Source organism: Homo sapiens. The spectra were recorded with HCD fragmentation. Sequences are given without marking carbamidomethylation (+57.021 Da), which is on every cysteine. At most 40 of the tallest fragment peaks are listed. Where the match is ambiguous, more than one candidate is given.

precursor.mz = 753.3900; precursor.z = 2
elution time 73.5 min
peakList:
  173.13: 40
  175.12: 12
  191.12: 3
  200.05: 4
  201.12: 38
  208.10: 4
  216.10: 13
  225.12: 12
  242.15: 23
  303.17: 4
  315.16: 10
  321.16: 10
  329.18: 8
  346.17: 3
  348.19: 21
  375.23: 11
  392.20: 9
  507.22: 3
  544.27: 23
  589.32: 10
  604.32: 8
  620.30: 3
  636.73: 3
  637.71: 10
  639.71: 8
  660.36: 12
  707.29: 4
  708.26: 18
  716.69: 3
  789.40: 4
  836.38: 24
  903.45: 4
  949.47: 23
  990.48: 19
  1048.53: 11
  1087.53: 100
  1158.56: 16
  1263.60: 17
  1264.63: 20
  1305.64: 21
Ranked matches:
1) TVFAPSNEAVDSLR (90%)
PTMs: none | Precursor error: +8.8 ppm | Share of listed intensity explained: 54% | Bond coverage: 9 of 13 | Protein match: Stabilin-1 (STAB1, Q9NY15) | Protein's organism: Homo sapiens
Fragment annotation:
173.13	a2
175.12	y1
201.12	b2
348.19	b3
375.23	y3
544.27	y10²⁺
660.36	y6
789.40	y7
903.45	y8
990.48	y9
1087.53	y10
1158.56	y11
1305.64	y12